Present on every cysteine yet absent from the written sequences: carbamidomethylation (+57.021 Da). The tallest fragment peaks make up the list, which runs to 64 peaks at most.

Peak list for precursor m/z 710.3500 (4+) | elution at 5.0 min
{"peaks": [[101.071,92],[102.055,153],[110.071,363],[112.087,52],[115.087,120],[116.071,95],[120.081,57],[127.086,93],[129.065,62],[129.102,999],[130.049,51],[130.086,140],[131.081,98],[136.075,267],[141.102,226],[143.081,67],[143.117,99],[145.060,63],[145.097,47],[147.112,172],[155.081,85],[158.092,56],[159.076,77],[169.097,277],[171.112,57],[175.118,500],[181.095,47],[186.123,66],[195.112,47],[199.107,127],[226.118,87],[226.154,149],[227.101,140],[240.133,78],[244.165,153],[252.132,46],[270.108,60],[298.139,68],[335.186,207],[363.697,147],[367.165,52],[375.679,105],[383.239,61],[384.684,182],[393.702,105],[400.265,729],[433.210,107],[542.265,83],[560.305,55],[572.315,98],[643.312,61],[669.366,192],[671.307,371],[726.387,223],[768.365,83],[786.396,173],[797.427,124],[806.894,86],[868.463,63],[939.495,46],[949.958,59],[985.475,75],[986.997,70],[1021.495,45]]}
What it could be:
1. QRQEEPPPGPQRPDQSAAAAGPGDPKR isolated at M+1 [strong, 90%]
Chemical formula: C118H189N41O41
Theoretical neutral mass: 2836.3965 Da
Intensity explained: 58%
Protein: Telomerase RNA component interacting RNase (TRIR, Q9BQ61)
Location: 79-105
Precursor neutral mass: 2837.371 Da (M+1 peak)
Residues the ladder does not order: Q1-E4, P8-D14, Q15-A17, G23-D24, P25-K26
Peaks accounted for: y3 400.265, y1 175.118, b5 671.307, y7 726.387, y6(2+) 335.186, y6 669.366, b6(2+) 384.684, immonium E 102.055, int PK 226.154, y7(2+) 363.697, int EP 227.101, int EP-CO 199.107, y8 797.427, int AA-CO 115.087, b7(2+) 433.210, b6-H2O(2+) 375.679, int SA-CO 131.081, y5 572.315, int PG-CO 127.086, a1 101.071, int PQ 226.118, b14(2+) 806.894, int PG 155.081, b4 542.265, b6 768.365, int SA 159.076, b18(2+) 985.475, y20(2+) 986.997, int AA 143.081, y9 868.463, int AG 129.065, y3-NH3 383.239, a5 643.312, int PGD 270.108, b17(2+) 949.958, y1-NH3 158.092, immonium R-NH3 112.087, int PP 195.112, y10 939.495, int PPG 252.132

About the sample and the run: Organism: Homo sapiens. Experimental condition: material: peripheral blood mononuclear cells; treatment: inflammatory stimulation plus dexamethasone; extract: nuclear proteins; method: Q Exactive LC-MS/MS. The sample was digested using trypsin. How were the ions fragmented? By HCD.